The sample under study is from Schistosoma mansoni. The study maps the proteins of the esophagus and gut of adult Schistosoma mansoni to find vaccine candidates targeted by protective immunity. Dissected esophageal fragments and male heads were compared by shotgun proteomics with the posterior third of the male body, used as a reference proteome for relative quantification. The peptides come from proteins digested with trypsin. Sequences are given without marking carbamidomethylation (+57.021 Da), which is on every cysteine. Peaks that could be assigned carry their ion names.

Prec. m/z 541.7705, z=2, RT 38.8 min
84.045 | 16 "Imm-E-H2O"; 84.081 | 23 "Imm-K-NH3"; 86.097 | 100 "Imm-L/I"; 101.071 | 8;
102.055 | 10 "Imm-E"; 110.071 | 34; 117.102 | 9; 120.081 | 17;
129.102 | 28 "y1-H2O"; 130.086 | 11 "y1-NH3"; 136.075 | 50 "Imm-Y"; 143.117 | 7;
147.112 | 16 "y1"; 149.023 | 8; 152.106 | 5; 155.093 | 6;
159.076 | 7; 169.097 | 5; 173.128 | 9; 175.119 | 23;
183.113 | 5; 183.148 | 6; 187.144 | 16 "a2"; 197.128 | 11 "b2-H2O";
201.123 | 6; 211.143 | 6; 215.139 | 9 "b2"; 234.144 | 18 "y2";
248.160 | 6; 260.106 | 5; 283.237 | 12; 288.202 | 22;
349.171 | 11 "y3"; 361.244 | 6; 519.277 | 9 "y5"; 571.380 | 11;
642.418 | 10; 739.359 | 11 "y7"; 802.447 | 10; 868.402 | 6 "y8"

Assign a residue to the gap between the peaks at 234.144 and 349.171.
gap=115.027; residue=aspartate (D); residue mass=115.027

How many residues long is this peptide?
The peptide is 10 residues long.

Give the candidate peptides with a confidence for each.
  LTEGYGIDSK (99%)